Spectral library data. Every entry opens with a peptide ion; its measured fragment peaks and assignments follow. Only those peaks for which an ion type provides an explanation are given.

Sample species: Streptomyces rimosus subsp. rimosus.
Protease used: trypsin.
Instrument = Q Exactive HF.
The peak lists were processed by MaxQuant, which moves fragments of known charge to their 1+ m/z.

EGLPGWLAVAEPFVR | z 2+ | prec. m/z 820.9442
120.081: 40 immonium F
155.082: 14 internal PG
157.134: 6 internal LA-CO
159.092: 36 immonium W
169.061: 5 b2-H2O
171.113: 6 internal GL
173.093: 7 internal AE-CO
175.120: 37 y1
183.150: 9 internal LP-CO
185.129: 8 internal LA
187.072: 20 b2
201.088: 9 internal AE
211.145: 9 internal LP
217.134: 9 internal PF-CO
219.150: 6 internal FV-CO
242.150: 5 internal AVA
245.129: 5 internal PF
247.145: 6 internal FV
300.158: 7 b3
341.162: 45 internal PGW
397.210: 6 b4
436.222: 8 b5-H2O
454.245: 24 internal LPGW
473.241: 14 internal EPFV
518.311: 43 y4
525.285: 24 internal PGWLA
612.316: 9 a6
622.305: 5 b6-H2O
624.351: 9 internal PGWLAV
640.316: 6 b6
647.352: 16 y5
718.390: 57 y6
817.460: 52 y7
824.442: 11 b8
888.497: 100 y8
1001.581: 71 y9
1187.661: 14 y10
1244.686: 22 y11
1341.738: 54 y12
Confidence in the match: high, 99%

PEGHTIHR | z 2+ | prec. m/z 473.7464
70.066: 100 immonium P
86.097: 17 immonium L/I
110.072: 30 immonium H
175.119: 69 y1
199.107: 18 a2
227.103: 15 b2
284.125: 11 b3
425.266: 12 y3
526.310: 22 y4
720.389: 18 y6
849.435: 11 y7
Confidence in the match: high, 99%

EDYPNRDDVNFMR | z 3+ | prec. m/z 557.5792
120.081: 15 immonium F
136.076: 71 immonium Y
158.092: 5 y1-NH3
175.119: 31 y1
212.103: 3 internal PN
217.082: 4 a2
227.067: 7 b2-H2O
245.077: 8 b2
289.132: 3 y2-NH3
306.161: 4 y2
453.227: 12 y3
526.752: 3 y8++
567.273: 20 y4
598.259: 11 internal PNRDD
601.239: 4 b10-NH3++
623.303: 4 y10-H2O++
666.331: 7 y5
781.365: 4 y6
896.401: 4 y7
987.381: 14 b8-H2O
1149.517: 5 y9-NH3
1166.538: 18 y9
1246.571: 17 y10-NH3
1263.591: 100 y10
1426.651: 30 y11
Confidence in the match: high, 99%